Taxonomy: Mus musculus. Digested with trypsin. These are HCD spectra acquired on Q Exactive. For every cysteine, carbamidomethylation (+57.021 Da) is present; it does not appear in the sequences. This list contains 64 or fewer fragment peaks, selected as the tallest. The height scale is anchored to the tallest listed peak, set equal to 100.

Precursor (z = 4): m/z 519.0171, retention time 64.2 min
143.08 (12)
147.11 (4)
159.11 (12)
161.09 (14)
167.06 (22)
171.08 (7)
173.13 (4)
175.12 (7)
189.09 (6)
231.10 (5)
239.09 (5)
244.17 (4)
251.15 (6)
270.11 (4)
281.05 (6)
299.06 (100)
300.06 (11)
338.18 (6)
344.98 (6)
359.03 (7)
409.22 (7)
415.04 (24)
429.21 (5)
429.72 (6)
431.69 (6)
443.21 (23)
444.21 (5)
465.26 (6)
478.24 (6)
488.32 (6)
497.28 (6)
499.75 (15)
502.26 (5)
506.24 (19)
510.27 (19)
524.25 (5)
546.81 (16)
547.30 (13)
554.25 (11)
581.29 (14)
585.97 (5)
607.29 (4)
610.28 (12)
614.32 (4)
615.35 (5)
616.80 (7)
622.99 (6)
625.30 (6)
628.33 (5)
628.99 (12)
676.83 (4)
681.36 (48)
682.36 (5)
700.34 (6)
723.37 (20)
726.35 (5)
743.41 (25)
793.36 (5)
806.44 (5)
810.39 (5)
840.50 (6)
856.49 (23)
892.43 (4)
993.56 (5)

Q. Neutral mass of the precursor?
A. That works out to 2072.039 Da: (m/z − 1.00728) × 4.

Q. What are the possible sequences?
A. STEGSLHPGDVHIQINSGPK
Match confidence: 99%

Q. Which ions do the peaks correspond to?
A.
ion	m/z
y(1)	147.11
y(2)	244.17
y(5)	502.26
y(6)	615.35
y(7)	743.41
y(8)	856.49
y(9)	993.56
y(9)^2+	497.28
y(10)^2+	546.81
y(13)^2+	681.36
y(15)^2+	806.44
y(17)^3+	585.97
y(18)^3+	628.99
b(2)	189.09
b(2)-H2O	171.08
a(2)	161.09
int(PGD)	270.11
int(SLH)	338.18
int(PGDVH)	506.24

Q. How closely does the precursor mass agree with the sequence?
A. The calculated value is m/z 519.0144, and the resulting error is +5.1 ppm.